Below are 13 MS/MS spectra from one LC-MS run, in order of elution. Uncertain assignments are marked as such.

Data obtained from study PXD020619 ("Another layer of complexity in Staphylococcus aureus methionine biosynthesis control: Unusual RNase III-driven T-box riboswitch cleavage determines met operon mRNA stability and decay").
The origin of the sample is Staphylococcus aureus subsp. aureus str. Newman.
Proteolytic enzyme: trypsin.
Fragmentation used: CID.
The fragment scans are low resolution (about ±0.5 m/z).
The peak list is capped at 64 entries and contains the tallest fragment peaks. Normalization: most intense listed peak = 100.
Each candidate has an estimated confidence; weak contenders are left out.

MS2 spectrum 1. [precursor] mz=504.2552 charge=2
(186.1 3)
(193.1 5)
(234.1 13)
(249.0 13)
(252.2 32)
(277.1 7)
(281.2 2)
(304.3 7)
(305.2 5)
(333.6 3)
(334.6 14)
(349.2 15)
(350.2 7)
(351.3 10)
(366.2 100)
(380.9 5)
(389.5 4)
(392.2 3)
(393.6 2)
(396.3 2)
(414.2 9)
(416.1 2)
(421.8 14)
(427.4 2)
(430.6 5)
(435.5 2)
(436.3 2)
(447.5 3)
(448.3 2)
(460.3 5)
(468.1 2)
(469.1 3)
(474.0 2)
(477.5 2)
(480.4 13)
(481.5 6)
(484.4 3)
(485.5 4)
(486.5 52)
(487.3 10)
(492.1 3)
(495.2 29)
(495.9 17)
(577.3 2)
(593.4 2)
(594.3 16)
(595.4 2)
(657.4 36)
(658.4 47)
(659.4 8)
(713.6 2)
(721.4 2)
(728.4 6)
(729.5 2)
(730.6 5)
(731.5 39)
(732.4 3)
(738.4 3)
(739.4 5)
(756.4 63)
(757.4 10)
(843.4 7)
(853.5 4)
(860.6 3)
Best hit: FEHNEVPK(+8.01) - 99%
Precursor error: -0.5 ppm; Share of listed intensity explained: 60%; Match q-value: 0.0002; Measured neutral mass: 1006.496 Da
Fragment assignments: [(366.2, "y_6++"), (756.4, "b_6"), (731.5, "y_6"), (657.4, "b_5"), (252.2, "y_2"), (495.2, "p-H2O++"), (594.3, "y_5"), (421.8, "y_7-H2O++"), (234.1, "y_2-H2O"), (480.4, "y_4"), (249.0, "a_2"), (351.3, "y_3"), (757.4, "b_6 isotope"), (414.2, "b_3"), (277.1, "b_2"), (481.5, "y_4 isotope"), (739.4, "b_6-NH3"), (853.5, "b_7"), (732.4, "y_6 isotope"), (738.4, "b_6-H2O"), (595.4, "y_5 isotope"), (396.3, "b_3-H2O"), (577.3, "y_5-NH3")]

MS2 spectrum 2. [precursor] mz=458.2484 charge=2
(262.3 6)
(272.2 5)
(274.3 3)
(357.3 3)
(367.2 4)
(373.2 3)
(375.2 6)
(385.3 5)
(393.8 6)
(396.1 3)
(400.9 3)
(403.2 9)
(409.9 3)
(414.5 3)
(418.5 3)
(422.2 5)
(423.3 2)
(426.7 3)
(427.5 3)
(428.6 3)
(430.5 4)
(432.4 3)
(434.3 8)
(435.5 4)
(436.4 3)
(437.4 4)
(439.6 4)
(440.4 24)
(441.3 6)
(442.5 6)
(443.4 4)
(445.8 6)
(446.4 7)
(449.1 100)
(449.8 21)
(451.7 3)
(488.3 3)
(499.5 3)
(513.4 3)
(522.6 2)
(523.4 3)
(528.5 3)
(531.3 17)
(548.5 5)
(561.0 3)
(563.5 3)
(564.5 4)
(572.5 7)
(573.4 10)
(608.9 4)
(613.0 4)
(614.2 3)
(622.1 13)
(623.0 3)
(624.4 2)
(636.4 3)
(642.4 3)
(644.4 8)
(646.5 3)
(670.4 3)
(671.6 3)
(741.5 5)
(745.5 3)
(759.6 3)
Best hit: (+26.02)-SGTIQEVR - 85%
Precursor error: +0.1 ppm; Share of listed intensity explained: 37%; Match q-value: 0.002; Measured neutral mass: 914.482 Da
Fragment assignments: [(449.1, "p-H2O++"), (531.3, "y_4"), (403.2, "y_3"), (644.4, "y_5"), (272.2, "b_3"), (367.2, "b_4-H2O"), (745.5, "y_6"), (274.3, "y_2"), (642.4, "b_6"), (624.4, "b_6-H2O")]

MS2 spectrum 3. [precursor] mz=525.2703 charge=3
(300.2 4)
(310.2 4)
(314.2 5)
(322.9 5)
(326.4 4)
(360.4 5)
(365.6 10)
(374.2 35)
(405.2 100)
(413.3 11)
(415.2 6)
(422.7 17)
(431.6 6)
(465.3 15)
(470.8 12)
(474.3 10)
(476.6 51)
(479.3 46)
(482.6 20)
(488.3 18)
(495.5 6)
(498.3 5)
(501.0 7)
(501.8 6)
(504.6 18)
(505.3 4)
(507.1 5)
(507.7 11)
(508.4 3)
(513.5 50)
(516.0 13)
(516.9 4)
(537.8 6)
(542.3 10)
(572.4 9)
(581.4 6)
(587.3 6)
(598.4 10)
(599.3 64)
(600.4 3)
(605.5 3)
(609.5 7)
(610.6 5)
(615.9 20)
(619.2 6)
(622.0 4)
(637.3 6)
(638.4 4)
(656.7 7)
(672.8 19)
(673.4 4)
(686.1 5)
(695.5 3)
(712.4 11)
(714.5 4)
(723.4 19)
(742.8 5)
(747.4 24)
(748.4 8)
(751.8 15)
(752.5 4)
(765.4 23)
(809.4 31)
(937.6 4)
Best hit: AGTNGVHGAPLGEVER(+10.01) - 99%
Precursor error: +0.4 ppm; Share of listed intensity explained: 62%; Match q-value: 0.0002; Measured neutral mass: 1572.789 Da
Fragment assignments: [(405.2, "y_7++ or y_12-H2O+++"), (599.3, "y_5"), (479.3, "b_11-H2O++"), (374.2, "b_9-H2O++"), (809.4, "y_7"), (747.4, "b_9-H2O"), (765.4, "b_9"), (482.6, "y_14+++"), (615.9, "y_12++"), (723.4, "y_14++"), (672.8, "y_13++"), (488.3, "b_11++"), (422.7, "b_10-H2O++"), (751.8, "y_15++"), (507.7, "b_12-H2O++"), (413.3, "y_3"), (712.4, "y_6"), (542.3, "y_4"), (572.4, "b_13-H2O++"), (748.4, "b_9-H2O isotope"), (537.8, "y_10++"), (637.3, "b_7"), (587.3, "y_11++"), (314.2, "y_2"), (937.6, "y_9"), (600.4, "y_5 isotope")]

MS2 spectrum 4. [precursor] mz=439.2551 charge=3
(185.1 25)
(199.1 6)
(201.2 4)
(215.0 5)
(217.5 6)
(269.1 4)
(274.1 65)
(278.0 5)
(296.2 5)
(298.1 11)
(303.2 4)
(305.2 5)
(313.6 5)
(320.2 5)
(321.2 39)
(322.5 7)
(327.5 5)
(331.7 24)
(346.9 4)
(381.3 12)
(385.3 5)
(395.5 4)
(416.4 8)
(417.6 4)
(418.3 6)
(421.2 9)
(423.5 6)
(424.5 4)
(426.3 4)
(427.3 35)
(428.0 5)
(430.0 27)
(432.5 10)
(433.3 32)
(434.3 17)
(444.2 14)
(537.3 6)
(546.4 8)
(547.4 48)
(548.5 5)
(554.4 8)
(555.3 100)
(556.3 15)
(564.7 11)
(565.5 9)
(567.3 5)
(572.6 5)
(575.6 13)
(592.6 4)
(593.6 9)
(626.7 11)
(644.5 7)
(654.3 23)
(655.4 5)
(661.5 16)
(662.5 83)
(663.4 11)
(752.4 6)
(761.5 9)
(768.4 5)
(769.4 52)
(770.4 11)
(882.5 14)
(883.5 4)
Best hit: R(+10.01)MEQVDLIK(+8.01)R(+10.01) - 99%
Precursor error: -0.1 ppm; Share of listed intensity explained: 72%; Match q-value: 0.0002; Measured neutral mass: 1314.743 Da
Fragment assignments: [(555.3, "b_4"), (662.5, "y_5"), (274.1, "y_4++"), (769.4, "b_6"), (547.4, "y_4"), (321.2, "y_2"), (427.3, "b_3"), (433.3, "p-H2O+++"), (185.1, "y_1"), (331.7, "y_5++"), (654.3, "b_5"), (434.3, "y_3"), (556.3, "b_4 isotope"), (882.5, "b_7"), (575.6, "y_9++"), (381.3, "y_6++"), (298.1, "b_2"), (770.4, "b_6 isotope"), (663.4, "y_5 isotope"), (761.5, "y_6"), (416.4, "y_3-H2O"), (752.4, "b_6-NH3"), (537.3, "b_4-H2O"), (385.3, "b_6++"), (655.4, "b_5 isotope"), (548.5, "y_4 isotope"), (303.2, "y_2-H2O"), (883.5, "b_7 isotope")]

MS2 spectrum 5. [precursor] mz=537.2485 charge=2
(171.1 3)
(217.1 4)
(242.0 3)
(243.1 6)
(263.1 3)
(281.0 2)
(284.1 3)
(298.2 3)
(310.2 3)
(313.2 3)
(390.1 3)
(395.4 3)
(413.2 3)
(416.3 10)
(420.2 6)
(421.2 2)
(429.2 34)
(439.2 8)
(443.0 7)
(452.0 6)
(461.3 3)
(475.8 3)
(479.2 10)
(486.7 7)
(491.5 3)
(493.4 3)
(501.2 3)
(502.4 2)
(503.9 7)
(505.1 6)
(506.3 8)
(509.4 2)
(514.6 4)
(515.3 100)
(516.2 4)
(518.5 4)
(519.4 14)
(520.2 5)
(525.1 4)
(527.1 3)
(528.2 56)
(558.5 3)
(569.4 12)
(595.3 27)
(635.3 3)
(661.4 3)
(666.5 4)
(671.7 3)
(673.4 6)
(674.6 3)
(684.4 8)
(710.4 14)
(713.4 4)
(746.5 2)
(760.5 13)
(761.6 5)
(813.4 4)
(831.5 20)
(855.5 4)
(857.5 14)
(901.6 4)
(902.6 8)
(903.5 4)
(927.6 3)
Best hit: no peptide assigned
Measured neutral mass: 1072.482 Da

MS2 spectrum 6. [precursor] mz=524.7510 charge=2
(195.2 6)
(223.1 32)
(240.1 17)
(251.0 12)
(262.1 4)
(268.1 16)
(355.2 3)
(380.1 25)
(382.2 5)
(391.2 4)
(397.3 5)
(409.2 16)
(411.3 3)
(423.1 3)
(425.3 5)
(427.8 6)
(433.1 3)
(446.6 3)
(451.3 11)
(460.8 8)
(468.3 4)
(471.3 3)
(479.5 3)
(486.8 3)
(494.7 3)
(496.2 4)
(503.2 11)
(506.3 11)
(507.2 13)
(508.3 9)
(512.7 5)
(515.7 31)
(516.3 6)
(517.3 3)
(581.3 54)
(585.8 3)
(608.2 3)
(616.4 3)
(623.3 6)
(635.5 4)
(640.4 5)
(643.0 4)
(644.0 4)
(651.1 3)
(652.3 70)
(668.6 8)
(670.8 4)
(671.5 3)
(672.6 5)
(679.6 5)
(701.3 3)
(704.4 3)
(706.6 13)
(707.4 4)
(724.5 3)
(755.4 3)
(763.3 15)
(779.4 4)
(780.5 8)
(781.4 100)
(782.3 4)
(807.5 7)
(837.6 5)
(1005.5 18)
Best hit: (+26.02)-QIEAGDFDK - 75%
Measured neutral mass: 1047.487 Da
Fragment assignments: [(781.4, "y_7"), (652.3, "y_6"), (581.3, "y_5"), (515.7, "p-H2O++"), (380.1, "b_3-NH3"), (240.1, "a_2"), (268.1, "b_2"), (409.2, "y_3"), (763.3, "y_7-H2O"), (507.2, "y_4-NH3 or b_5-H2O"), (251.0, "b_2-NH3"), (506.3, "y_4-H2O"), (451.3, "b_4-NH3"), (623.3, "b_6-NH3"), (397.3, "b_3"), (640.4, "b_6"), (782.3, "y_7 isotope"), (262.1, "y_2"), (468.3, "b_4")]

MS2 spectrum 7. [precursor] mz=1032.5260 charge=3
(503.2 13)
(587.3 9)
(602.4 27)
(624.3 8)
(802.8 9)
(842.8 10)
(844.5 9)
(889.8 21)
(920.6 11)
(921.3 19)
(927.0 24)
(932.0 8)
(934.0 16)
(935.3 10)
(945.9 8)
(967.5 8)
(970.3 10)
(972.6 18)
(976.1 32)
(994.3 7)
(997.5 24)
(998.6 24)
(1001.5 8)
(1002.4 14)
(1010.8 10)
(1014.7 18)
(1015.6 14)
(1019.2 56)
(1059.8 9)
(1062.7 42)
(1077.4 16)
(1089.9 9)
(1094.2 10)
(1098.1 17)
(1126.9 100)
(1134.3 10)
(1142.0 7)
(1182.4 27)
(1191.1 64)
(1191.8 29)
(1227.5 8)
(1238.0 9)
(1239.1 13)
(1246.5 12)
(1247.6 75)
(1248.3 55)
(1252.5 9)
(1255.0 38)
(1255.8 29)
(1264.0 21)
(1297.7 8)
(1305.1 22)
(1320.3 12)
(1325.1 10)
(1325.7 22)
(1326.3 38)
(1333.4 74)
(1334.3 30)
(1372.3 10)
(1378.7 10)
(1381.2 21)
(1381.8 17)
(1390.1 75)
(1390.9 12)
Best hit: (+57.02)-FIQGVIEGASPASNVTSHQLEELELNQK - 70%
Measured neutral mass: 3094.556 Da
Fragment assignments: [(1126.9, "y_21++"), (1247.6, "y_23++"), (1390.1, "y_26++"), (1191.1, "y_22++"), (1019.2, "y_18++"), (1062.7, "y_19++"), (602.4, "b_5"), (927.0, "b_18++ or y_26+++"), (1325.7, "y_25++"), (972.6, "b_9"), (1098.1, "y_20++"), (1002.4, "y_8"), (503.2, "b_4"), (935.3, "y_16++"), (844.5, "b_7"), (1227.5, "b_12")]

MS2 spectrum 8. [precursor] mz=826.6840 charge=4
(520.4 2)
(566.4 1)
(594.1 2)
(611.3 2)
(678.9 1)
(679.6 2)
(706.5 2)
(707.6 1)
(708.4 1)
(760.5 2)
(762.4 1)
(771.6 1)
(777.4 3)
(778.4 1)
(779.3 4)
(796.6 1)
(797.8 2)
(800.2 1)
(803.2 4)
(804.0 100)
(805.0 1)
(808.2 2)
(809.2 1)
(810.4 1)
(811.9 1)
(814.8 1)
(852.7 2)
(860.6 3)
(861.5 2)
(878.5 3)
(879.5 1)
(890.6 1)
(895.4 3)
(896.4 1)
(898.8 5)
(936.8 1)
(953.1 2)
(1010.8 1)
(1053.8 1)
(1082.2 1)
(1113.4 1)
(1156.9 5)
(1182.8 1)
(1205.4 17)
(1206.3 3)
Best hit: AFDNYNAVPPATGIVHQVNLEYLASVVHVR(+10.01) - 90%
Precursor error: -0.2 ppm; Share of listed intensity explained: 71%; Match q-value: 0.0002; Measured neutral mass: 3302.707 Da
Fragment assignments: [(804.0, "y_22+++"), (1205.4, "y_22++"), (1156.9, "y_21++"), (779.3, "b_7-NH3"), (860.6, "y_24+++"), (777.4, "y_7"), (895.4, "b_8"), (611.3, "b_5"), (778.4, "y_7 isotope"), (896.4, "b_8 isotope")]

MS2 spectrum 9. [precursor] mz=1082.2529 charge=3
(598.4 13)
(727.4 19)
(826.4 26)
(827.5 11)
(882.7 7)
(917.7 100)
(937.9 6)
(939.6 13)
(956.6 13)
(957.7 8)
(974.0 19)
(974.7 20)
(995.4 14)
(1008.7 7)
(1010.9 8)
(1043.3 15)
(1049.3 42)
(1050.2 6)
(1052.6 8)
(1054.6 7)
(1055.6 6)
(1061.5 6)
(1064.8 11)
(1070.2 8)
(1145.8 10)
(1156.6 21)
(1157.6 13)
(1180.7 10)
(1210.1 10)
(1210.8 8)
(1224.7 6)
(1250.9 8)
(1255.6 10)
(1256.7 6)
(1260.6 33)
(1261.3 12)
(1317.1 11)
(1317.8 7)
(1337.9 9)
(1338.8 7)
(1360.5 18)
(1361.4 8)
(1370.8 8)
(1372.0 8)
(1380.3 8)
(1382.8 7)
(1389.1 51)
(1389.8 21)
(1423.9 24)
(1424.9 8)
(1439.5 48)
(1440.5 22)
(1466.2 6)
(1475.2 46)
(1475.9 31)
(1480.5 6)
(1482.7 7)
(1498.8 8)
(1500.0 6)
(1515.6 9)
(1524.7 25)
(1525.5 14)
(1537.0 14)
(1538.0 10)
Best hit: no peptide assigned
Measured neutral mass: 3243.737 Da

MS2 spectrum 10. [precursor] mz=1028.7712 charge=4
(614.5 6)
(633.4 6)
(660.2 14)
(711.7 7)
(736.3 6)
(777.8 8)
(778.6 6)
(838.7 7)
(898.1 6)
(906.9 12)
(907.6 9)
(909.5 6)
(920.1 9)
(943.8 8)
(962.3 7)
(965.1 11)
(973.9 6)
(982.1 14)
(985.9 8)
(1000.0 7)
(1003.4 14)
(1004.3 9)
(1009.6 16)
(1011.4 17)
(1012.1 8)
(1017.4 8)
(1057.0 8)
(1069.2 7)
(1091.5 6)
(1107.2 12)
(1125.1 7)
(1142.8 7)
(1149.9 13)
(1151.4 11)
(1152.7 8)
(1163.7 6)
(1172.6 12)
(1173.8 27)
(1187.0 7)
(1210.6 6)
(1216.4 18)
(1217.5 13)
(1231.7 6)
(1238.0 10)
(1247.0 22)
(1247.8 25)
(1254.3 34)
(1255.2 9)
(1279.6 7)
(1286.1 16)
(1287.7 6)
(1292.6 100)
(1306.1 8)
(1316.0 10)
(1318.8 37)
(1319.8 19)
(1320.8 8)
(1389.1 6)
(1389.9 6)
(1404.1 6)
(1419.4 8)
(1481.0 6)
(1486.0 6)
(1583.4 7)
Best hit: THDIEAEIFDLAEK(+8.01)PLNQLDFSGTTPSIDEIK(+8.01)QNMK(+8.01) - 70%
Measured neutral mass: 4111.056 Da
Fragment assignments: [(1318.8, "y_11"), (1247.0, "y_22++"), (1319.8, "y_11 isotope"), (660.2, "y_11++"), (1151.4, "b_20++"), (920.1, "y_24+++"), (909.5, "b_8")]

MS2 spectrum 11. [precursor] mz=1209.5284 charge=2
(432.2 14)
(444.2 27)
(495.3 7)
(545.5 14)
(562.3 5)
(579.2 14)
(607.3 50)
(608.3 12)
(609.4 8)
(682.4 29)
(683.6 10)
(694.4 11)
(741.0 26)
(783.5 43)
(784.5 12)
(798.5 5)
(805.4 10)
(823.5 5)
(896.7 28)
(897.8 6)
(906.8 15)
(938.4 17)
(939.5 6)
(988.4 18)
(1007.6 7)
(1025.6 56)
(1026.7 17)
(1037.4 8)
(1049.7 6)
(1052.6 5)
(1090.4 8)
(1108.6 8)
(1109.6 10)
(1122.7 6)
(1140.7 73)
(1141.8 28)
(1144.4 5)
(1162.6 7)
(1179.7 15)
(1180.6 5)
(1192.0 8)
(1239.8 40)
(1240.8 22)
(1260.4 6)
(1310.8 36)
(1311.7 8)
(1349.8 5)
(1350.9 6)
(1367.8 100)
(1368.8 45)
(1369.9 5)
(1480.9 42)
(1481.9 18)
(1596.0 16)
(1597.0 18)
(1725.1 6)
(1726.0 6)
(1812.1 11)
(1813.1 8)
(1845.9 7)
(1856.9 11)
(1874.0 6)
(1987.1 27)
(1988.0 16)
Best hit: C(+57.02)WN(-17.03)YSEDLGAVDELTHLC(+57.02)PR - 75%
Measured neutral mass: 2417.042 Da
Fragment assignments: [(1367.8, "y_12"), (1140.7, "y_9"), (1025.6, "y_8"), (607.3, "b_4"), (1368.8, "y_12 isotope"), (783.5, "y_6"), (1480.9, "y_13"), (1239.8, "y_10"), (1310.8, "y_11"), (682.4, "y_5"), (896.7, "y_7"), (1141.8, "y_9 isotope"), (444.2, "b_3"), (1987.1, "b_17"), (741.0, "y_13++"), (1240.8, "y_10 isotope"), (1481.9, "y_13 isotope"), (988.4, "y_17++"), (1597.0, "y_14 isotope"), (1026.7, "y_8 isotope"), (938.4, "b_7"), (1988.0, "b_17 isotope"), (1596.0, "y_14"), (906.8, "y_16++"), (1179.7, "b_10"), (545.5, "y_4"), (432.2, "y_3"), (784.5, "y_6 isotope"), (608.3, "b_4 isotope"), (1812.1, "y_16"), (694.4, "b_5"), (1856.9, "b_16-NH3"), (805.4, "b_6-H2O"), (683.6, "y_5 isotope"), (1108.6, "b_9"), (1311.7, "y_11 isotope"), (1813.1, "y_16 isotope"), (1090.4, "b_9-H2O"), (1845.9, "a_16"), (1162.6, "b_10-NH3"), (1007.6, "y_8-H2O"), (1725.1, "y_15"), (1726.0, "y_15 isotope"), (1874.0, "b_16"), (1122.7, "y_9-H2O"), (1350.9, "y_12-NH3"), (939.5, "b_7 isotope"), (897.8, "y_7 isotope"), (823.5, "b_6"), (798.5, "y_14++"), (1349.8, "y_12-H2O"), (1180.6, "b_10 isotope")]

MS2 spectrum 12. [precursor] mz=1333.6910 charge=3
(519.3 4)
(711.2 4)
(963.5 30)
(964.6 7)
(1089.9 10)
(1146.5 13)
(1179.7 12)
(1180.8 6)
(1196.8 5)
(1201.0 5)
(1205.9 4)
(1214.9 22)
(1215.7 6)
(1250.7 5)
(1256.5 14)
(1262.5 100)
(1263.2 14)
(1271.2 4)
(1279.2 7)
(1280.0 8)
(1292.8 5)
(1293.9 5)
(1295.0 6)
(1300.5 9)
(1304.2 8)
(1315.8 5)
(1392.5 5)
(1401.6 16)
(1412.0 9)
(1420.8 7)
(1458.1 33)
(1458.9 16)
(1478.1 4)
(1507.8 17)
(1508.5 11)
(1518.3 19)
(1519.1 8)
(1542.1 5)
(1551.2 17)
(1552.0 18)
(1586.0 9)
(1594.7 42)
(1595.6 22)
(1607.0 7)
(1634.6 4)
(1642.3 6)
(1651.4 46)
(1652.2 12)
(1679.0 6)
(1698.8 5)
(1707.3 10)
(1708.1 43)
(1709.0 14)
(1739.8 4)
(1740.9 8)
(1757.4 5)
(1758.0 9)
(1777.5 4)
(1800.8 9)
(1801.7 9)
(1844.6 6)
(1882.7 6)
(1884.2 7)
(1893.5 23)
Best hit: VNPSSVILSSVLMLEHLGWQ(+0.98)EAADKITDSIEDTIASK at M+1 - 90%
Share of listed intensity explained: 65%; Measured neutral mass: 3998.051 Da (M+1 peak)
Fragment assignments: [(1262.5, "y_35+++"), (1651.4, "y_30++"), (1708.1, "y_31++"), (1594.7, "y_29++"), (1458.1, "y_26++"), (963.5, "y_9"), (1893.5, "y_35++"), (1214.9, "y_22++"), (1518.3, "b_28++"), (1551.2, "y_28++"), (1507.8, "y_27++"), (1401.6, "b_26-H2O++ or y_25++"), (1146.5, "y_21++"), (1179.7, "y_11"), (1089.9, "y_20++"), (1300.5, "y_36+++"), (1586.0, "y_29-H2O++"), (1280.0, "y_23++"), (964.6, "y_9 isotope"), (1607.0, "y_15"), (1420.8, "y_13"), (1884.2, "y_35-H2O++"), (1180.8, "y_11 isotope"), (1844.6, "y_34++"), (1679.0, "a_16"), (1757.4, "y_32++"), (1292.8, "y_12"), (519.3, "y_5"), (711.2, "y_13++")]

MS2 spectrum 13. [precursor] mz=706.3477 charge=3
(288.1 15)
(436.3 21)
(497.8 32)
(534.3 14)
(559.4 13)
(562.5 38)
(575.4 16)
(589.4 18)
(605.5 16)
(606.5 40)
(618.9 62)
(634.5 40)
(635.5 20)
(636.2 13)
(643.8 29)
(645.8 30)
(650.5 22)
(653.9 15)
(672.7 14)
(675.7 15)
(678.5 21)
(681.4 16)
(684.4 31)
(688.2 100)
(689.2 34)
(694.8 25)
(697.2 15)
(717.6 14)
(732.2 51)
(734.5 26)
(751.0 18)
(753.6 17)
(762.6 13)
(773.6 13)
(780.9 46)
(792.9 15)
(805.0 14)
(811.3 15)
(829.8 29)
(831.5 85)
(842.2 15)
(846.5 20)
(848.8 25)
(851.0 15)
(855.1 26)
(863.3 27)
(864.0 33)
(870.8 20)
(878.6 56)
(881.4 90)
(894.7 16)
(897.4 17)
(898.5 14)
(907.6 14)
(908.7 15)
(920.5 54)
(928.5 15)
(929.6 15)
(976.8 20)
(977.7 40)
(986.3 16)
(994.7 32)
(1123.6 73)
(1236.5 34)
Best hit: (+26.02)-FNVSEEVYEIFQNTMLK - 65%
Measured neutral mass: 2116.021 Da
Fragment assignments: [(881.4, "y_7"), (831.5, "b_7"), (1123.6, "y_9 or b_9"), (618.9, "b_10++"), (920.5, "b_15-H2O++"), (732.2, "b_6"), (606.5, "y_5"), (562.5, "y_9++ or b_9++"), (1236.5, "b_10"), (864.0, "b_14++"), (994.7, "y_8"), (497.8, "y_8++ or b_8++"), (643.8, "y_10++"), (855.1, "b_14-H2O++"), (734.5, "y_6"), (589.4, "y_5-NH3"), (575.4, "a_5"), (986.3, "b_16++"), (929.6, "b_15++"), (288.1, "b_2")]